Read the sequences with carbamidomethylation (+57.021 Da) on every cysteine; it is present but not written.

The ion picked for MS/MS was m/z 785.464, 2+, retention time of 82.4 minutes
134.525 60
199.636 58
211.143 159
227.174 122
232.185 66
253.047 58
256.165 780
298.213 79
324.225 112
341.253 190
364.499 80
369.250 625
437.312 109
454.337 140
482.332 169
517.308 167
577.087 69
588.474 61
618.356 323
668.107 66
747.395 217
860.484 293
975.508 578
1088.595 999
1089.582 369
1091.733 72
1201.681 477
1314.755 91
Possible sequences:
  AALLIIDLETGAITR: 0.99
PTMs: none | Elemental formula: C70H124N18O22 | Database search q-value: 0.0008 | Protein: Type IV pilus biogenesis factor PilY1 (pilY1, Q9HVM8) | Observed mass: 1568.913 Da | Stretches of unproven order: A1-L3, G11-R15
Fragment ions: 517.308 (y5); 618.356 (y6); 747.395 (y7); 860.484 (y8); 975.508 (y9); 1088.595 (y10); 1201.681 (y11); 1314.755 (y12); 256.165 (b3); 369.250 (b4); 482.332 (b5); 341.253 (a4); 454.337 (a5); 227.174 (internal-LL); 298.213 (internal-ALL)

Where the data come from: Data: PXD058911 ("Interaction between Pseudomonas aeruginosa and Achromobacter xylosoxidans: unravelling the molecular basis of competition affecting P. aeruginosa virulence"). Species listed for the study: Pseudomonas aeruginosa and Achromobacter xylosoxidans. The sample was digested using trypsin. Analysis was carried out on Q Exactive HF.